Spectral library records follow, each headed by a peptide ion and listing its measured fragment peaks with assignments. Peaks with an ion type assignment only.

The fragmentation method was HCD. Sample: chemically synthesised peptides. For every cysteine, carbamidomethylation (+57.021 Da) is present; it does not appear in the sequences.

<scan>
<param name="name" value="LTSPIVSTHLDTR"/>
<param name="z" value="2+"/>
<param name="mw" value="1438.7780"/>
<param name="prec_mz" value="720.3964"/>
<productMz>175.119 183.149 187.144 197.128 211.144 215.139 276.167 280.165 284.160 298.176 310.213 381.213 391.194 397.244 399.224 464.746 504.279 512.309 521.289 560.810 569.814 593.366 604.325 611.379 613.330 641.336 663.854 711.394 742.384 829.416 928.484 1041.567 1138.621 1164.627 1225.654</productMz>
<I>3 6 6 9 7 7 68 3 16 7 5 3 6 5 3 9 5 5 4 3 100 4 21 4 83 11 13 16 12 49 31 9 25 19 11</I>
<annotation>"y1" "int. PI-CO" "a2" "b2-H2O" "int. PI" "b2" "y2" "int. SPI-H2O" "b3-H2O" "int. SPI" "int. PIV" "b4-H2O" "y3" "int. SPIV" "b4" "y8^2" "y4" "b5" "y9^2" "y10-H2O^2" "y10^2" "b6-H2O" "y11-H2O^2" "b6" "y11^2" "y5" "y12^2" "precursor-H2O^2" "y6" "y7" "y8" "y9" "y10" "b11" "y11"</annotation>
</scan>
Est. probability: 99%